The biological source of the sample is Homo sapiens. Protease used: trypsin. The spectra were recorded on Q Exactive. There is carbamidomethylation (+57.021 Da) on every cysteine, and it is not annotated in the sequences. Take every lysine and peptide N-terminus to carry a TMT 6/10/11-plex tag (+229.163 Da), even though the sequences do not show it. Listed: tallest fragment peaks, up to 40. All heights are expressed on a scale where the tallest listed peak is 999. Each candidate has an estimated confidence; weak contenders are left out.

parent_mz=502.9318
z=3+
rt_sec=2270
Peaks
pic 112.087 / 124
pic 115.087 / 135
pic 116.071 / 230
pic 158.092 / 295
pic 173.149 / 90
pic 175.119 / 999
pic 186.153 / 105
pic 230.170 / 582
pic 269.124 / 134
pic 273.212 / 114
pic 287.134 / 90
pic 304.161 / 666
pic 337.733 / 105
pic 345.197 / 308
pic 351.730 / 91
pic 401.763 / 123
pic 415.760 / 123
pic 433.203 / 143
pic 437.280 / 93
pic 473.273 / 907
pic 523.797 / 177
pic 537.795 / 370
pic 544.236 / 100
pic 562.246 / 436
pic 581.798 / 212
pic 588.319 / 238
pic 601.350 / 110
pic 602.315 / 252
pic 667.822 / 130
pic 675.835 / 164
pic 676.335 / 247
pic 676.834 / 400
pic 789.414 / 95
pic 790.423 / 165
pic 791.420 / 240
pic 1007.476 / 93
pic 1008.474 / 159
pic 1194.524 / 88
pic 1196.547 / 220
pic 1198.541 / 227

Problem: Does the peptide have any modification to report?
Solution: Yes, this peptide has deamidation on Q7.

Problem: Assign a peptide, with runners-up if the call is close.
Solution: DKQDEEQ(deam)R
Probability: 0.99

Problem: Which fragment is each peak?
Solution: y1 = 175.119, b4++ = 473.273, y2 = 304.161, tag ion = 230.170, y4 = 562.246, b5++ = 537.795, b1 = 345.197, y1-NH3 = 158.092, b6++ = 602.315, y7++ = 581.798, y3 = 433.203, R-NH3 immonium = 112.087, b3++ = 415.760, internal KQD = 601.350, y4-H2O = 544.236, b2++ = 351.730, y2-NH3 = 287.134

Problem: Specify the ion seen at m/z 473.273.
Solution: m/z 473.273 is b4++: the first 4 residues (DKQD), charge 2+.

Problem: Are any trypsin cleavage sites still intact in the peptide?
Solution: Yes; the enzyme missed 1, after K2.